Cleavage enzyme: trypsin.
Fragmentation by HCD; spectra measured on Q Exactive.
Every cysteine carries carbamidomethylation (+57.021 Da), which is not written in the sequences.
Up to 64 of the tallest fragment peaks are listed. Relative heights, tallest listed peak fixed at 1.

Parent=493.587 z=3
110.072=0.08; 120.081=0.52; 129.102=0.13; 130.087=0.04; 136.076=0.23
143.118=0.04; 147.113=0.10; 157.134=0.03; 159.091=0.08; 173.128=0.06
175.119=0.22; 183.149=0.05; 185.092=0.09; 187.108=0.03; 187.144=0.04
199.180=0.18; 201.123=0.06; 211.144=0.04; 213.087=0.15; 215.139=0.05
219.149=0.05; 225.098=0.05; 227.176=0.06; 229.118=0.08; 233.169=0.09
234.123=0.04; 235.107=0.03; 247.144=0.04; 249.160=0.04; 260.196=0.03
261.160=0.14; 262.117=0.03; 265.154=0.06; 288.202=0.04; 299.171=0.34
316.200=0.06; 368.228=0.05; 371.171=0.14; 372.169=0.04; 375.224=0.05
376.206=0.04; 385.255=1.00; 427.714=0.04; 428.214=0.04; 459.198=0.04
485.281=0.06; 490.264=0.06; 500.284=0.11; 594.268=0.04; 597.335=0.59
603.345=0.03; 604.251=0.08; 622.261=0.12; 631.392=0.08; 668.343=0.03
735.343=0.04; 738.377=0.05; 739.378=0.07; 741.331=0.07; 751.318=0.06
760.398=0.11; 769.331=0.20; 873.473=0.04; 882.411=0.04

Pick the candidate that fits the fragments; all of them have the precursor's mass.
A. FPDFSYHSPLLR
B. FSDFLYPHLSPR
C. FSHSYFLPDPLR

Which one? C, FSHSYFLPDPLR. Matched b and y ions stand at 2 for A, 2 for B and 12 for C.

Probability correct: 0.99
Labelled peaks:
imm(H): 110.072
imm(F): 120.081
imm(Y): 136.076
y_1: 175.119
int. LP-28: 183.149
int. PD-28: 185.092
int. LP: 211.144
int. PD: 213.087
int. SH: 225.098
b_2: 235.107
int. FL: 261.160
y_2: 288.202
y_5^2+: 299.171
y_3-17: 368.228
b_3: 372.169
y_3: 385.255
b_4: 459.198
y_4: 500.284
a_5: 594.268
y_5: 597.335
b_5-18: 604.251
b_5: 622.261
a_6: 741.331
b_6-18: 751.318
b_6: 769.331
b_7: 882.411